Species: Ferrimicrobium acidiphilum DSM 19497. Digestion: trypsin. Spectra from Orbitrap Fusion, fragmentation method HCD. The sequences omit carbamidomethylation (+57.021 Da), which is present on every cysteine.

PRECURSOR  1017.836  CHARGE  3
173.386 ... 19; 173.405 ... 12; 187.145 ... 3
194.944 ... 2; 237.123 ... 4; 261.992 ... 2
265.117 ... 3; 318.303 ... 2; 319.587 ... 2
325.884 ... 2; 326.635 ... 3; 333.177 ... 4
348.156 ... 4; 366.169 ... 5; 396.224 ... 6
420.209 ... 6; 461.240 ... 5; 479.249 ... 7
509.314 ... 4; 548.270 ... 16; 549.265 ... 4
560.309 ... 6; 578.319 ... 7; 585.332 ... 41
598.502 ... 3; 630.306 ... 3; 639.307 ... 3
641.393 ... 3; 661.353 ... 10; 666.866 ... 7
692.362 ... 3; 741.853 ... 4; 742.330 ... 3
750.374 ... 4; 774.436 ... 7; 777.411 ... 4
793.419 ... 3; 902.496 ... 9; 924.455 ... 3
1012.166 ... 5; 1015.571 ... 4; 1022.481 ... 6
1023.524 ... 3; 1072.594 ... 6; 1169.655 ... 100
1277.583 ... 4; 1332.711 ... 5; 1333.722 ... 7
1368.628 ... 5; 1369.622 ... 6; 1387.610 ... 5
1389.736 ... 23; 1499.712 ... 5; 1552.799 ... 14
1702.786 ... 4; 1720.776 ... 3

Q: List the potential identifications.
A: TYTLVNTGSTSCTLYGYPGLQLLGASGQ(+0.98)K
Confidence: 95%

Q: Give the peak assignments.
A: 1169.655 y_12, 585.332 y_12++, 1389.736 y_14, 548.270 y_6, 1552.799 y_15, 661.353 y_7, 902.496 y_9, 774.436 y_8, 1333.722 y_13 13C, 578.319 b_5, 666.866 y_13++, 479.249 b_4, 1072.594 y_11, 420.209 y_4, 1369.622 b_13-H2O 13C, 560.309 b_5-H2O, 396.224 PGLQ internal, 1499.712 b_14, 461.240 b_4-H2O, 366.169 b_3, 1332.711 y_13, 1012.166 precursor-NH3+++, 1368.628 b_13-H2O, 333.177 y_3, 1702.786 b_16-NH3, 348.156 b_3-H2O, 237.123 a_2, 1015.571 y_10, 793.419 b_7, 692.362 b_6, 265.117 b_2

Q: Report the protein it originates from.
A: DUF4232 domain-containing protein (FEAC_03240, A0A0D8FYV9), residues 93 to 121.